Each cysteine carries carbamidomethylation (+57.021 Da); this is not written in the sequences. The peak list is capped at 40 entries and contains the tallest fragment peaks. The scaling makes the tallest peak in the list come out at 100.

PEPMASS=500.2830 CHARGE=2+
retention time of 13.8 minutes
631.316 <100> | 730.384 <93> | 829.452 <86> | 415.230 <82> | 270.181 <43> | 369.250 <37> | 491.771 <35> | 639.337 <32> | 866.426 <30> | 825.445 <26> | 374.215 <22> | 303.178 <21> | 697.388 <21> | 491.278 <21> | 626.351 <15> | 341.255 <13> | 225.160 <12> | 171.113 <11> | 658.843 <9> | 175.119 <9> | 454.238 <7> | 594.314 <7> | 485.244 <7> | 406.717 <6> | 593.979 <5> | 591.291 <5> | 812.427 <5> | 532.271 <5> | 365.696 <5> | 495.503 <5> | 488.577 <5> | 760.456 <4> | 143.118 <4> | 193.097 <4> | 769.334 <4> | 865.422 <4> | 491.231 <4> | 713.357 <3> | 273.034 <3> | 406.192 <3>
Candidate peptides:
  AVVVQEAQR - 99%
Mods: none | Molecular formula: C42H74N14O14 | Explained intensity: 82% | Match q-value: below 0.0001 | Order not fixed by the main ion series: A1-V2, Q5-E6
Marked peaks: a2 = 143.118; b2 = 171.113; y1 = 175.119; b3 = 270.181; y2 = 303.178; a4 = 341.255; y6^2 = 365.696; b4 = 369.250; y3 = 374.215; y7-NH3^2 = 406.717; y7^2 = 415.230; y4-H2O = 485.244; parent-H2O^2 = 491.278; parent-NH3^2 = 491.771; b6 = 626.351; y5 = 631.316; b7 = 697.388; y6-NH3 = 713.357; y6 = 730.384; y7-NH3 = 812.427; b8 = 825.445; y7 = 829.452

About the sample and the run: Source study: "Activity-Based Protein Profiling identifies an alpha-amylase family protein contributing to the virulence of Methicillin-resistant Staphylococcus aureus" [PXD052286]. Sample organism: Staphylococcus aureus. Live cells labelled with biotinylated probes (2 µM) or DMSO, lysed in RIPA, streptavidin enrichment, on-bead trypsin digestion, C18 cleanup; nanoLC C18 60 min gradient, Orbitrap Exploris 480 DDA Top20; Proteome Discoverer 2.5. Experimental condition: strain: USA300 JE2; material: cells; medium: tryptic soy agar with 100 mM MgCl2; time: 24 h growth; extract: streptavidin enrichment of probe-labelled proteins. Proteolysis: trypsin. Fragmentation was carried out by CID.